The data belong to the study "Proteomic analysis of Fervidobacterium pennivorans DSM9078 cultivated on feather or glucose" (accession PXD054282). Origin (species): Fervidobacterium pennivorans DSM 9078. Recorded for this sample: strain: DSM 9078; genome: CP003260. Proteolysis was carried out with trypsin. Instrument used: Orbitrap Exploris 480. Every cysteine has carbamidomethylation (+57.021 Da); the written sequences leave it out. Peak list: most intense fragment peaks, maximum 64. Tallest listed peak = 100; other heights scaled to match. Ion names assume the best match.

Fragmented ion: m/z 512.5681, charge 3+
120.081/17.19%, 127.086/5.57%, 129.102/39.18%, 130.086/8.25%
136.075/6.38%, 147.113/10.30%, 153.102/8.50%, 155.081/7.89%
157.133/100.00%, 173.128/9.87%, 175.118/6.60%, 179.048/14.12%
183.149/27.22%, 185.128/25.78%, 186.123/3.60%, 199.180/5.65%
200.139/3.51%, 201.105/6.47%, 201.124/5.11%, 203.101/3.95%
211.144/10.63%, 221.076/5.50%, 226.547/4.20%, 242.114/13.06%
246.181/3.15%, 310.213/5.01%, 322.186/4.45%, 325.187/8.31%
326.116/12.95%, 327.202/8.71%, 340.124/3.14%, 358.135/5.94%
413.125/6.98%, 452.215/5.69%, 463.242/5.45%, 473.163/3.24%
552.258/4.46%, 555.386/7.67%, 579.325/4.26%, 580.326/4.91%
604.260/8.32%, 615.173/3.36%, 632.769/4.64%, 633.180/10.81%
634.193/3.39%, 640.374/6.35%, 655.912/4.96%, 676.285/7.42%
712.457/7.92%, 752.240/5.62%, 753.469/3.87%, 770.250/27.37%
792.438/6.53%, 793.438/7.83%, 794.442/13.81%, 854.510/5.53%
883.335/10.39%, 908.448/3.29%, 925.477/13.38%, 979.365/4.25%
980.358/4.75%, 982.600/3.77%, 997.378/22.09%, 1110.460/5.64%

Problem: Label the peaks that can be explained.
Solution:
a2	157.133
b2	185.128
y2	221.076
internal SGP	242.114
internal PIN	325.187
y3-H2O	340.124
y3	358.135
internal HCD	413.125
y4	473.163
y10²⁺	604.260
y11²⁺	632.769
y12²⁺	676.285
y6-H2O	752.240
y6	770.250
y7	883.335
y8-H2O	979.365
y8-NH3	980.358
y8	997.378
y9	1110.460

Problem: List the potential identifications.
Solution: ALSGPINIHCDHSD [99%]

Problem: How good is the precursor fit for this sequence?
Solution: The expected m/z is 512.5684, making the error -0.6 ppm.

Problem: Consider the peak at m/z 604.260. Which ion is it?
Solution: The identity of the m/z 604.260 peak is y10²⁺: the last 10 residues (PINIHCDHSD), charge 2+.

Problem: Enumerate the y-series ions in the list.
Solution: y2, y3, y4, y6, y7, y8, y9, y10, y11 and y12.